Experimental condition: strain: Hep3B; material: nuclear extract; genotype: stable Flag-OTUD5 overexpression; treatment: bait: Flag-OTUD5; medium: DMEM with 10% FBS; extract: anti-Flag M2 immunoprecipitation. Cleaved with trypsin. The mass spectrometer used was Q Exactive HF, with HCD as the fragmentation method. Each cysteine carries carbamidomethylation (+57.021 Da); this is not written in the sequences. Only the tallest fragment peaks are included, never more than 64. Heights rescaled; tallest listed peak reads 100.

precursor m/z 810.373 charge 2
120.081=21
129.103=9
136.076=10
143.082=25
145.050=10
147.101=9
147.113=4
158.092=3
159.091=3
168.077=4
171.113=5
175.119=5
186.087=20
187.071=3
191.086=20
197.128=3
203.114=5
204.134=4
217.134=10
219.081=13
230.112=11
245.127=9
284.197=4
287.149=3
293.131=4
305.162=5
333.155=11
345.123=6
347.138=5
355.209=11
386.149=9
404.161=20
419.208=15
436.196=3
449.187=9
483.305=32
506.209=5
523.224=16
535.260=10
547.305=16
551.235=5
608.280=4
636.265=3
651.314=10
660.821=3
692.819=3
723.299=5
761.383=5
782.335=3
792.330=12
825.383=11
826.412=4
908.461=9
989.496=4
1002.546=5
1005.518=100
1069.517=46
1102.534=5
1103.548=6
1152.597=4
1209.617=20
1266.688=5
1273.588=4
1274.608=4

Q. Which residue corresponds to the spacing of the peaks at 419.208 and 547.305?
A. Delta = 128.097; match: lysine (K) (residue mass 128.095).

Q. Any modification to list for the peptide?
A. Yes - oxidation on M12.

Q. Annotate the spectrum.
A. 175.119 -> y(1) | 419.208 -> y(3) | 547.305 -> y(4) | 825.383 -> y(6) | 1069.517 -> y(8) | 535.260 -> y(8)²⁺ | 1273.588 -> y(10) | 219.081 -> b(2) | 347.138 -> b(3) | 404.161 -> b(4) | 551.235 -> b(5) | 158.092 -> y(1)-NH3 | 355.209 -> y(3)-CH4SO | 483.305 -> y(4)-CH4SO | 908.461 -> y(7)-CH4SO | 1005.518 -> y(8)-CH4SO | 692.819 -> y(11)-NH3²⁺ | 386.149 -> b(4)-H2O | 191.086 -> a(2) | 333.155 -> QGF internal | 523.224 -> PFYD internal | 651.314 -> PFYDK internal | 120.081 -> imm. F | 136.076 -> imm. Y

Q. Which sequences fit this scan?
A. SMQGFPFYDKPM(ox)R
Reliability: 0.99

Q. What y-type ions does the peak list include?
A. y1, y3, y4, y6, y8 and y10.

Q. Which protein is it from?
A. U1 small nuclear ribonucleoprotein A (SNRPA, P09012), residues 71 to 83.